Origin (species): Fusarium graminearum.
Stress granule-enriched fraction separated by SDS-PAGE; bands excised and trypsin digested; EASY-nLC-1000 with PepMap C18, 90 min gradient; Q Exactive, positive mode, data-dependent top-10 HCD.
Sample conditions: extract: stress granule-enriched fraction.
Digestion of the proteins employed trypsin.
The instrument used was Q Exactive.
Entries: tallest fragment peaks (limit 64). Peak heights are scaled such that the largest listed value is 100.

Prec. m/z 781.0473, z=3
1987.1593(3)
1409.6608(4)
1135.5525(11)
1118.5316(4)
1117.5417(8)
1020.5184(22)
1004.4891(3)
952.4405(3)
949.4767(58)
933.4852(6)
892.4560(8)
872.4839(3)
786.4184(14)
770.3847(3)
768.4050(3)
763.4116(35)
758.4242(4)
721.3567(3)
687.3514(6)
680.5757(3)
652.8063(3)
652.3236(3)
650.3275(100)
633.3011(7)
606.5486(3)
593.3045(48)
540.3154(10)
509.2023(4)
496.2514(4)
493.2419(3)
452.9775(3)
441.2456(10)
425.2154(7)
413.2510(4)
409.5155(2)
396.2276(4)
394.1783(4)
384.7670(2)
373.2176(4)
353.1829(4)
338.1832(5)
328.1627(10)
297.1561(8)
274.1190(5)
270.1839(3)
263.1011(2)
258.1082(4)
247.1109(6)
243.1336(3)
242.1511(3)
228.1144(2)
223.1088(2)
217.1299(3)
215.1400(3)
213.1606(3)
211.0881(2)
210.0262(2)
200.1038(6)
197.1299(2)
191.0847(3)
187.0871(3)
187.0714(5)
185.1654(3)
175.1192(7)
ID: AGAQLVM[Oxidation]VFDSWAGELGPASYR [0.99]
Modified residues: oxidation on M7
Mass error: -0.3 ppm
Explained intensity: 84%
Bond coverage: 18 of 21
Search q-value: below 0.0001
Species: Gibberella zeae
Order taken from the database: A1-A3, D10-S11
Ions assigned:
650.33 → y6
949.48 → y9
593.30 → y5
763.41 → y7
1020.52 → y10
786.42 → b8
1135.55 → b11
540.32 → b6
441.25 → b5
328.16 → b4
892.46 → y8
1117.54 → b11-H2O
297.16 → y5 2+
633.30 → y6-NH3
425.22 → y3
175.12 → y1
687.35 → b7
933.49 → b9
247.11 → internal VM[Oxidation]
200.10 → b3
274.12 → internal SW
187.07 → internal GE
338.18 → y2
258.11 → internal AGE
496.25 → y4
413.25 → a5
394.18 → internal M[Oxidation]VF
1118.53 → b11-NH3
758.42 → a8
242.15 → internal QL
213.16 → internal LV
215.14 → internal EL-CO
185.17 → internal LV-CO
243.13 → internal EL
768.41 → b8-H2O
263.10 → internal FD